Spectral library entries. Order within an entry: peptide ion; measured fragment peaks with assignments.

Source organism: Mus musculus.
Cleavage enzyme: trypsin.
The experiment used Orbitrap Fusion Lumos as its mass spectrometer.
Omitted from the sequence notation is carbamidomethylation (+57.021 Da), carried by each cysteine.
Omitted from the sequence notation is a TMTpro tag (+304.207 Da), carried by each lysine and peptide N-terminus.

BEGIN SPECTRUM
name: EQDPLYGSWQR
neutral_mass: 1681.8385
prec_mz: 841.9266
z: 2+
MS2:
136.075, int 3.3 [immonium Y]
158.092, int 2.0 [y1-NH3]
159.091, int 7.0 [immonium W]
175.118, int 9.7 [y1]
183.149, int 4.7 [PL-CO internal]
211.144, int 4.7 [PL internal]
226.118, int 1.1
230.170, int 3.4
244.092, int 1.3 [QD internal]
246.123, int 1.2
248.193, int 1.1
269.124, int 1.0
286.150, int 4.5 [y2-NH3]
298.118, int 2.0
303.177, int 2.0 [y2]
305.214, int 2.6 [whole tag]
315.145, int 1.9 [WQ internal]
324.119, int 1.1
374.207, int 2.0 [PLY internal]
387.701, int 1.1
406.262, int 1.9 [a1]
431.228, int 1.4 [PLYG internal]
434.257, int 6.0 [b1]
455.203, int 1.8
472.230, int 3.0 [y3-NH3]
489.257, int 3.0 [y3]
518.261, int 2.0 [PLYGS internal]
522.222, int 1.7
562.314, int 3.3 [b2]
576.289, int 1.8 [y4]
616.284, int 1.5 [y5-NH3]
633.309, int 3.9 [y5]
676.342, int 1.1
677.342, int 19.1 [b3]
780.351, int 1.1
796.371, int 1.7 [y6]
797.373, int 1.9
825.374, int 1.9
832.397, int 2.0
887.478, int 4.5 [b5]
988.499, int 2.0 [y8-H2O]
989.488, int 9.4 [y8-NH3]
1006.509, int 100.0 [y8]
1250.597, int 1.8
1506.693, int 1.0
1509.698, int 6.4
1526.719, int 29.7
END SPECTRUM
Confidence: confident

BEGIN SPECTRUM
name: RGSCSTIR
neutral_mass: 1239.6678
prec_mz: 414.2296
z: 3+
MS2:
110.071, int 56.3
112.087, int 14.4 [immonium R-NH3]
113.071, int 5.7
115.087, int 15.7
116.016, int 5.0
116.071, int 14.0
118.062, int 5.8
120.069, int 7.4
136.076, int 5.1
143.082, int 5.6
156.113, int 8.0
158.092, int 27.3 [y1-NH3]
167.093, int 8.4
175.119, int 100.0 [y1]
187.144, int 12.5
195.088, int 13.0
197.103, int 5.3
230.170, int 10.6
271.175, int 11.5 [y2-NH3]
284.157, int 7.6
288.203, int 10.9 [y2]
305.215, int 22.0 [whole tag]
322.241, int 10.9
323.225, int 8.5
344.977, int 5.9
369.206, int 6.1
389.251, int 10.3 [y3]
444.289, int 9.6
451.321, int 11.7
476.283, int 25.0 [y4]
501.311, int 10.9 [b2-NH3]
542.279, int 6.1
560.280, int 8.5
588.343, int 5.8 [b3-NH3]
636.314, int 18.5 [y5]
667.314, int 6.9
671.309, int 4.9
689.322, int 16.6
723.346, int 10.9 [y6]
736.341, int 5.9
752.332, int 8.9
762.357, int 7.0 [y7-H2O]
766.353, int 7.1
769.364, int 15.4
780.367, int 65.8 [y7]
796.356, int 7.3
798.361, int 6.4
824.438, int 12.3
881.447, int 9.8
883.401, int 7.6
919.443, int 18.4
921.504, int 6.8
923.503, int 6.9
925.486, int 12.0
925.516, int 6.0
927.519, int 10.3
929.526, int 14.1
931.531, int 14.2
933.532, int 8.0
937.565, int 5.5
1066.530, int 10.7
1068.532, int 6.5
1080.542, int 12.5
1085.558, int 19.7
END SPECTRUM
Confidence: confident

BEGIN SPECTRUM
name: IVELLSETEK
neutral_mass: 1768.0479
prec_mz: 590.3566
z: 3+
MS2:
110.071, int 5.4
120.081, int 7.3
136.076, int 5.7
143.118, int 3.4
175.119, int 5.0
183.113, int 3.7 [LS-H2O internal]
189.087, int 3.5 [SE-CO internal]
201.123, int 2.9 [LS internal]
203.102, int 3.8
213.087, int 3.6
216.098, int 9.4
217.082, int 5.7 [SE internal]
230.170, int 12.0
232.177, int 3.0
245.124, int 2.6
296.197, int 3.6
300.119, int 4.5
305.214, int 16.9 [whole tag]
329.182, int 2.7
347.198, int 5.3
358.208, int 3.1
376.251, int 15.0
382.717, int 3.4
388.288, int 6.6
390.304, int 10.9 [a1]
404.282, int 3.6
418.298, int 36.2 [b1]
450.317, int 2.9
451.320, int 65.6 [y1]
452.283, int 6.0
461.341, int 3.0
475.320, int 2.8
477.263, int 8.9
489.335, int 24.8
491.278, int 3.7
517.367, int 20.4 [b2]
519.346, int 3.4
531.382, int 2.6
553.331, int 6.2 [y7-H2O 2+]
562.352, int 16.8 [y2-H2O]
564.404, int 7.2
572.315, int 2.9
580.362, int 28.1 [y2]
618.414, int 6.0 [a3]
624.367, int 8.1
645.407, int 3.9
646.409, int 100.0 [b3]
681.410, int 25.4 [y3]
693.388, int 7.6
711.399, int 8.0
731.498, int 7.6 [a4]
759.493, int 77.0 [b4]
782.436, int 6.6
792.442, int 4.6 [y4-H2O]
810.453, int 6.6 [y4]
821.447, int 2.7
839.457, int 44.1
872.577, int 14.2 [b5]
879.473, int 5.0 [y5-H2O]
897.483, int 11.2 [y5]
941.598, int 7.0 [b6-H2O]
952.541, int 4.9
959.608, int 5.3 [b6]
1329.729, int 2.7
END SPECTRUM
Confidence: confident